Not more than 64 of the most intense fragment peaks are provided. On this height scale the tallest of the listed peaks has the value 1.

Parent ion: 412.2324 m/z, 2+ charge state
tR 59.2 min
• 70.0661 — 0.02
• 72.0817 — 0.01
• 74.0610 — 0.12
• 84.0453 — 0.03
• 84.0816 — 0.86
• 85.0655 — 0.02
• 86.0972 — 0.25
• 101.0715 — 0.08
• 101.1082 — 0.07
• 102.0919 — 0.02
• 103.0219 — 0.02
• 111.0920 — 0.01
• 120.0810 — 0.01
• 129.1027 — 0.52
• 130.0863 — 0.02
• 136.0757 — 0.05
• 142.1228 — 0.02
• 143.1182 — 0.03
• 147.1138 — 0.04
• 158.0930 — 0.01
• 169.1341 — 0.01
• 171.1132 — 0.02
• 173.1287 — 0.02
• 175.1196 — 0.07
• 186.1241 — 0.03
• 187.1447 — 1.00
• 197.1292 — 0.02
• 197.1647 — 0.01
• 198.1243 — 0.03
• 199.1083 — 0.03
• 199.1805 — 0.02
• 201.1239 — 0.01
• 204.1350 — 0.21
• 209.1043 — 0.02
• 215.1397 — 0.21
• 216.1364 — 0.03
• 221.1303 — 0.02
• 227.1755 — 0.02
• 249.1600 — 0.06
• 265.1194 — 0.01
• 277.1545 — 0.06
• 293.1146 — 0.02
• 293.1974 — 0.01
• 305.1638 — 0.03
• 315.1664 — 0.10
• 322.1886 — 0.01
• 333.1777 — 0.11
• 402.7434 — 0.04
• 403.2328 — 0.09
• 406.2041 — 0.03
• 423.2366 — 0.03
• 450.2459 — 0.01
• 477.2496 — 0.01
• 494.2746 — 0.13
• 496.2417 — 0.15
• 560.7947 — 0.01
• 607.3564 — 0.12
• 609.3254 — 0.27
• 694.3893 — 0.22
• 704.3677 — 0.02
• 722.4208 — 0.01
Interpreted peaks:
| m/z | ion |
|---|---|
| 74.0610 | a1 |
| 84.0453 | imm. E-18 |
| 84.0816 | imm. K-17 |
| 86.0972 | imm. L/I |
| 101.1082 | imm. K |
| 129.1027 | y1-18 |
| 130.0863 | y1-17 |
| 136.0757 | imm. Y |
| 147.1138 | y1 |
| 186.1241 | y2-18 |
| 187.1447 | a2 |
| 197.1292 | b2-18 |
| 199.1805 | internal LL-28 |
| 204.1350 | y2 |
| 215.1397 | b2 |
| 227.1755 | internal LL |
| 249.1600 | internal LY-28 |
| 265.1194 | internal YE-28 |
| 277.1545 | internal LY |
| 293.1146 | internal YE |
| 305.1638 | y5^2+ |
| 315.1664 | y3-18 |
| 333.1777 | y3 |
| 496.2417 | y4 |
| 609.3254 | y5 |
Likeliest peptide: TLLYEGK
Reliability: 0.99
Modified residues: none; Elemental formula: C38H62N8O12; Cleavages seen: 5 of 6; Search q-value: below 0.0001; Source protein: Phosphoribosylaminoimidazole-succinocarboxamide synthase (purC, P65891); Protein positions: 2-8
Probably co-isolated: KSIATFR [z=2] - y1 175.1196, b2 216.1364, y2 322.1886, y3 423.2366, y4 494.2746, y5 607.3564, y6 694.3893

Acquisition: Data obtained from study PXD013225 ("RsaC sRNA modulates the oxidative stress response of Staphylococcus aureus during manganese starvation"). Organism of origin: Staphylococcus aureus. Recorded for this sample: material: cytoplasmic proteins; method: label-free nanoLC-MS/MS. Protease for the digest: trypsin.